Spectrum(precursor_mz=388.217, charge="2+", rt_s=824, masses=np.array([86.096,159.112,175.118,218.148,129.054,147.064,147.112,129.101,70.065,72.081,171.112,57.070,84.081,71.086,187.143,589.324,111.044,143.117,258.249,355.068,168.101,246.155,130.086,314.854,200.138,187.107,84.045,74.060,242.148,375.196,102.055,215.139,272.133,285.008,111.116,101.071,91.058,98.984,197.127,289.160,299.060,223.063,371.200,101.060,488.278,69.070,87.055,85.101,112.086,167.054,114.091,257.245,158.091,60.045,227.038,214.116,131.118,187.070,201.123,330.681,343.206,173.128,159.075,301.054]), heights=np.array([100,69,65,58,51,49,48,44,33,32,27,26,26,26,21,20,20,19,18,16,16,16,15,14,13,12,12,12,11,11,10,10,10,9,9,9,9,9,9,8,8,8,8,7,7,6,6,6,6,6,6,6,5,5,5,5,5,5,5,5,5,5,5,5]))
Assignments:
175.12 y1 +R
246.16 y2 +A
375.20 y3 +E
488.28 y4 +L
589.32 y5 +T
187.11 b2 +SV
158.09 y1-NH3
60.05 a1
159.11 a2
72.08 imm(V)
74.06 imm(T)
84.05 imm(E-H2O)
86.10 imm(L/I)
102.06 imm(E)
112.09 imm(R-NH3)
First choice: SVTLEAR
Probability correct: 98%
Mods: none
Elemental formula: C32H58N10O12
Share of listed intensity explained: 34%
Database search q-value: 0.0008
From protein: histidine kinase (NITMOv2_1865, A0A0K2GBF4)
Protein positions: 645-651
Neutral mass: 774.419 Da
Residues the ladder does not order: S1-V2

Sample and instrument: This one is from Nitrospira moscoviensis. Conditions of this sample: run type: fraction series; strain: M-1; genome: NZ_CP011801.1; material: cells; medium: NOB mineral salts medium with nitrite; setting: membrane bioreactor, steady state; extract: soluble protein fraction, high pH reversed-phase fractionated; fraction: high pH fraction 1. The digesting enzyme was trypsin. The spectra were recorded on Q Exactive.